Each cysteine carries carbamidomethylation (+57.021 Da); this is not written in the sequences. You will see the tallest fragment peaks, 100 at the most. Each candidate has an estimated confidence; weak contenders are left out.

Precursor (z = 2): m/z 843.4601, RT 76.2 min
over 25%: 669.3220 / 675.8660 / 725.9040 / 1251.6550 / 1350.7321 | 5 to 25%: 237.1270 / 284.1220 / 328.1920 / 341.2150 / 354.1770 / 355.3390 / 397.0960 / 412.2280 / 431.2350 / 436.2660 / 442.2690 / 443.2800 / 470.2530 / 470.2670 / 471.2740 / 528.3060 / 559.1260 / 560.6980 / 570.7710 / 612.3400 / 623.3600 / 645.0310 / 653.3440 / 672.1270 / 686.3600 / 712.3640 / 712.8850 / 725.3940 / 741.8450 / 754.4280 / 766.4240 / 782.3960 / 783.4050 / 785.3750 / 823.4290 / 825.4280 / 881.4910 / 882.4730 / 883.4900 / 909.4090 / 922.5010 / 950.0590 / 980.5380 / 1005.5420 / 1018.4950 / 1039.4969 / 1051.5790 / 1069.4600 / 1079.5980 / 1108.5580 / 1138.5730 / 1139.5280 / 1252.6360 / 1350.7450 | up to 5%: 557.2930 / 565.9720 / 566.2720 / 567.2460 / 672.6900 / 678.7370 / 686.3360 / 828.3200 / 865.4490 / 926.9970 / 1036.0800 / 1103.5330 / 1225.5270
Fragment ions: y2 = 237.1270 | b4 = 341.2150 | internal PQQ = 354.1770 | a5 = 442.2690 | b5 = 470.2670 | internal PQQVTD = 669.3220 | b8 = 823.4290 | b9 = 922.5010 | b10-H2O = 1005.5420 | b11 = 1138.5730 | b12 = 1251.6550 | b13 = 1350.7321
Best candidate: VAGLEPQQVTDLVVAF, 99%
Chemical formula: C77H124N18O24; Monoisotopic mass: 1684.9036 Da; Precursor mass error: +1.2 ppm; Backbone bonds with an ion: 8 of 15; Peptide ends: one end was not made by the enzyme; Residues the ladder does not order: V1-L4, P6-Q8, T10-D11, A15-F16

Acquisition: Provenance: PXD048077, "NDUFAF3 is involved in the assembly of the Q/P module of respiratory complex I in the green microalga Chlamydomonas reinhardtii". This sample is of Chlamydomonas reinhardtii origin. Conditions of this sample: material: purified mitochondria; extract: immunoprecipitation eluate. The enzyme used for digestion was trypsin. Instrument | Q Exactive.